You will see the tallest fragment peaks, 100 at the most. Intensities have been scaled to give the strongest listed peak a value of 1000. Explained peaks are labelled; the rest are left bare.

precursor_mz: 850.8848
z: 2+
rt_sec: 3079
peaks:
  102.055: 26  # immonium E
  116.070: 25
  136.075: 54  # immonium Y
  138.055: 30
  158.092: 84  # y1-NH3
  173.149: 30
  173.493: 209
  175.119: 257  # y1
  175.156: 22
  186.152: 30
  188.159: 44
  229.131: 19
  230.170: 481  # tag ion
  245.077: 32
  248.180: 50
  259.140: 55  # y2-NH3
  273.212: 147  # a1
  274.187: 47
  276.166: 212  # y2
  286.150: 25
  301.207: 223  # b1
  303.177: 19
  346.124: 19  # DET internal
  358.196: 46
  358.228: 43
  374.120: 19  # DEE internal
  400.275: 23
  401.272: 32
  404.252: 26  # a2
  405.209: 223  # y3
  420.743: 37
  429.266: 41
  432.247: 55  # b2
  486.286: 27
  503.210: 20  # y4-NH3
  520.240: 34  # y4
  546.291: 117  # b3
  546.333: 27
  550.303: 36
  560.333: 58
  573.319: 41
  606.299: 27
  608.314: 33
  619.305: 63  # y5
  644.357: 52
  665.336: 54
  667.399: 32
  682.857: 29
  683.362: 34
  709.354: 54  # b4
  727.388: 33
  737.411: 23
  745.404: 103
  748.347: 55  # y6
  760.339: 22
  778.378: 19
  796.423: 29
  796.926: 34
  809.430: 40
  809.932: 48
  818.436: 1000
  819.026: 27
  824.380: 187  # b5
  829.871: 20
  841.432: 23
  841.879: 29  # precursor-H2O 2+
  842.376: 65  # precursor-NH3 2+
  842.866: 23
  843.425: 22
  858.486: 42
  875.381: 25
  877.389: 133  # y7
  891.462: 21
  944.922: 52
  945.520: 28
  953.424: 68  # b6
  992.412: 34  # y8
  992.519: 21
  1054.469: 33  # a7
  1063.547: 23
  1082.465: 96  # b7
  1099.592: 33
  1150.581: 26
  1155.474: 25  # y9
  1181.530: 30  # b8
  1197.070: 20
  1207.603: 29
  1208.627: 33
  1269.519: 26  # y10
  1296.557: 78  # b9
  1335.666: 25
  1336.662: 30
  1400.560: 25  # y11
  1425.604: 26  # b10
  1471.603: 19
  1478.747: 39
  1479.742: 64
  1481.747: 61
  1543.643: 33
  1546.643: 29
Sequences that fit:
#1 (+229.16)-AMNYDEEVDETR (99%)
Elemental formula: C67[13C]4H110N17[15N]O28S; Precursor error: -0.7 ppm; Explained intensity: 48%; Measured neutral mass: 1699.755 Da
Looks chimeric with: (+229.16)-AGAGSATLSM(+15.99)AYAGAR (2+, m/z 850.43): y3 = 303.177; b2 = 358.228; b3 = 429.266; b4 = 486.286; b5 = 573.319; y6 = 608.314; b6 = 644.357; b7 = 745.404; b8 = 858.486; b9 = 945.520

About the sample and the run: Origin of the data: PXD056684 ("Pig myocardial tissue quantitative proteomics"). Source species: Sus scrofa domesticus. Sample details: strain: Large White; material: myocardial tissue. The proteins were cleaved with trypsin. Acquired on Orbitrap Fusion with HCD.